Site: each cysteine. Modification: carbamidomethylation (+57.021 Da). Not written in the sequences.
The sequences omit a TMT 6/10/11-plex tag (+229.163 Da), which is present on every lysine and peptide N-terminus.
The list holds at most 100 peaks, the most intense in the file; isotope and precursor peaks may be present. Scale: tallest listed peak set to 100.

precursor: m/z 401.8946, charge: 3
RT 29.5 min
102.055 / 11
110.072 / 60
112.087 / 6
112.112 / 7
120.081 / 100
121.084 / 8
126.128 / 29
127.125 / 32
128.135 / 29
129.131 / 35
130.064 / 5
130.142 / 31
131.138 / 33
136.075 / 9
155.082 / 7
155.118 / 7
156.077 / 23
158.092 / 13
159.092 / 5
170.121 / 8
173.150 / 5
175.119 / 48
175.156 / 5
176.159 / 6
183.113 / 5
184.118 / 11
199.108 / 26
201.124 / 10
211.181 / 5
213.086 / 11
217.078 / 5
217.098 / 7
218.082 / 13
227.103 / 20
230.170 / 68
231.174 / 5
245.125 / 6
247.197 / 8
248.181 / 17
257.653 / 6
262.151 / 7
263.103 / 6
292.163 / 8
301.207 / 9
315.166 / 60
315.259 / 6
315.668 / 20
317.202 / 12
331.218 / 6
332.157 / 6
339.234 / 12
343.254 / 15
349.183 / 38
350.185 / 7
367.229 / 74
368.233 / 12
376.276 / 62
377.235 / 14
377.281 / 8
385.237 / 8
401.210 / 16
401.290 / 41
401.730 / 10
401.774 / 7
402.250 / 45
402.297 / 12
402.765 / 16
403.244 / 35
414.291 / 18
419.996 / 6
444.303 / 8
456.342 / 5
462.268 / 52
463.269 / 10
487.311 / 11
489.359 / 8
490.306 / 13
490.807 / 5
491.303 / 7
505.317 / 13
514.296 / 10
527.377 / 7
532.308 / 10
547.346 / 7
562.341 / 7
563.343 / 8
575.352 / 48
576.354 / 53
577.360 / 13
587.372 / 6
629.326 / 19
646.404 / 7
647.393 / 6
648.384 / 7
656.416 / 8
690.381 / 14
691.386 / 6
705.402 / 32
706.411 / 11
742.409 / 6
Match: HFN[Deamidated]LLSSR - 0.99
Molecular formula: C51[13C]4H87N14[15N]O15; Calculated monoisotopic mass: 1202.6611 Da; Share of listed intensity explained: 54%; Species: Rattus norvegicus; Order taken from the database: none
Labelled peaks:
110.072: Imm-H
112.087: Imm-R-17
120.081: Imm-F
121.084: Imm-F isotope
126.128: tag reporter
127.125: tag reporter
128.135: tag reporter
129.131: tag reporter
130.142: tag reporter
131.138: tag reporter
158.092: y1-17
175.119: y1
183.113: int. LS-18
184.118: b1^2
201.124: int. LS
230.170: cleaved tag
231.174: cleaved tag isotope
245.125: y2-17
257.653: b2^2
262.151: y2
263.103: int. FN[Deamidated]
315.166: b3^2
315.668: b3^2 isotope
332.157: y3-17
339.234: a1
349.183: y3
350.185: y3 isotope
367.229: b1
368.233: b1 isotope
462.268: y4
463.269: y4 isotope
514.296: b2
575.352: y5
629.326: b3
690.381: y6
691.386: y6 isotope
742.409: b4

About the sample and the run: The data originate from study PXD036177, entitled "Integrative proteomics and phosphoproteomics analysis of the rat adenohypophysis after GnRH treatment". Organism: Rattus norvegicus. Conditions of this sample: material: adenohypophysis; multiplexed conditions: negative control and GnRH (gonadorelin) treated. Protease used: trypsin. The instrument was Q Exactive HF, and the fragmentation method was HCD.